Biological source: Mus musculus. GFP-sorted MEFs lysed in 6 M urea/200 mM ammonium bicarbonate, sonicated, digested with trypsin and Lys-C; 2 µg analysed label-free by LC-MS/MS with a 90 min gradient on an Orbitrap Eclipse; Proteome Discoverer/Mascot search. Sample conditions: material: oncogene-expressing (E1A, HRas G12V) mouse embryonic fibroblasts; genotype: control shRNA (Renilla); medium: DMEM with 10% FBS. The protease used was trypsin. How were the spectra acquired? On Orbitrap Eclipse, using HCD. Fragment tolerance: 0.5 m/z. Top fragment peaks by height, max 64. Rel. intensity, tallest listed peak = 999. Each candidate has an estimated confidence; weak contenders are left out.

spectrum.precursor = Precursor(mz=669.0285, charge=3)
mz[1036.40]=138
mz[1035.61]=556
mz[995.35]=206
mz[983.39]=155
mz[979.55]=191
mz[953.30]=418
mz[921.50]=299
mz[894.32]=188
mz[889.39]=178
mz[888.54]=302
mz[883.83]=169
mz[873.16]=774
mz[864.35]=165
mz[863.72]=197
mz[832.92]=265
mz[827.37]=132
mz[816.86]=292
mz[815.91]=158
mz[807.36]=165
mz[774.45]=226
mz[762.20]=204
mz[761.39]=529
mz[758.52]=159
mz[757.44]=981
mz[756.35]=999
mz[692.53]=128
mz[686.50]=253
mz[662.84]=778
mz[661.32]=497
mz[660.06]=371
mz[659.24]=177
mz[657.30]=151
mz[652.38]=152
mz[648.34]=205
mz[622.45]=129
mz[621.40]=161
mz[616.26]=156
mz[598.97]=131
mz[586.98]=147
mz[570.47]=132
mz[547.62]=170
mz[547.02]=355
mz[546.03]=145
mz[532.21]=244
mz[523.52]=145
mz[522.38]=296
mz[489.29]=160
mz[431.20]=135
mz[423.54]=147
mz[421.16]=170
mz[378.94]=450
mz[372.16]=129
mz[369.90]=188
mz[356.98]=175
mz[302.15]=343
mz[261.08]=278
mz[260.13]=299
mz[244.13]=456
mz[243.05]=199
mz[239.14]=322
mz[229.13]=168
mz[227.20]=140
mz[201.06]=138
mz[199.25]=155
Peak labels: 260.13 (y2+), 953.30 (y16++), 229.13 (b2+), 489.29 (b4+), 816.86 (b14++), 201.06 (a2+)
Sequence: VEMEIVNMLEKNTTLLK [probable, 90%]
Mods: none | Calculated mass: 2004.0635 Da | Cleavages seen: 5 of 16 | Organism: Mus musculus | Order not fixed by the main ion series: M3-E4, I5-T14, L16-K17